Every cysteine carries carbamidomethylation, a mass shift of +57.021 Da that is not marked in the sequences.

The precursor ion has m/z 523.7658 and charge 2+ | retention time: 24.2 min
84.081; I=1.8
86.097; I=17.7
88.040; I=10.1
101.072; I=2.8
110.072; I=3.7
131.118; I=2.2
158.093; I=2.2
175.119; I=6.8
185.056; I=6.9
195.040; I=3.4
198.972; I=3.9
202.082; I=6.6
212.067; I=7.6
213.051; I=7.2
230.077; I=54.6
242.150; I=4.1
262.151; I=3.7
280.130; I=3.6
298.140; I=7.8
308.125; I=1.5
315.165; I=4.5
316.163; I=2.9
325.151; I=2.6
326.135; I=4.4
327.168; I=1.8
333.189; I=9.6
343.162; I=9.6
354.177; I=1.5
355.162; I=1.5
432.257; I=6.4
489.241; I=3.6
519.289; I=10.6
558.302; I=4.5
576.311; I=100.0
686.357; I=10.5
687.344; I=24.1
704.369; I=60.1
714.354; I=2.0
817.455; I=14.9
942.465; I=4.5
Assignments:
* 175.119 = y1 +R
* 333.189 = y3 +GT
* 704.369 = y6 +EKN
* 817.455 = y7 +I
* 230.077 = b2 +DN
* 343.162 = b3 +I
* 158.093 = y1-NH3
* 316.163 = y3-NH3
* 558.302 = y5-NH3
* 686.357 = y6-H2O
* 687.344 = y6-NH3
* 212.067 = b2-H2O
* 213.051 = b2-NH3
* 325.151 = b3-H2O
* 326.135 = b3-NH3
* 88.040 = a1
* 202.082 = a2
* 315.165 = a3
* 84.081 = imm. K-NH3
* 86.097 = imm. L/I
Best hit: DNIEKNGTR (0.99)
Modifications: none
Elemental formula: C41H71N15O17
Calculated mass: 1045.5152 Da
Intensity explained: 60%
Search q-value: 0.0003
Protein: Uncharacterized protein (HMPREF9195_00318, A0AA87TFJ0)
Location: 104-112
Order not shown by the fragments: D1-N2, E4-N6, G7-T8

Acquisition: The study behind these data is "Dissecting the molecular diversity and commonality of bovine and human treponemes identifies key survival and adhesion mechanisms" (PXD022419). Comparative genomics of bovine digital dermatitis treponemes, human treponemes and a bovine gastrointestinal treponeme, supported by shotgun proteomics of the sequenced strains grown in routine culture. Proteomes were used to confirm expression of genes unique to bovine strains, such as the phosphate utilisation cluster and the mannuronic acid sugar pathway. Experimental condition: organism: Treponema phagedenis; material: cell pellet. The proteins had been digested by trypsin. For these measurements the instrument was Q Exactive.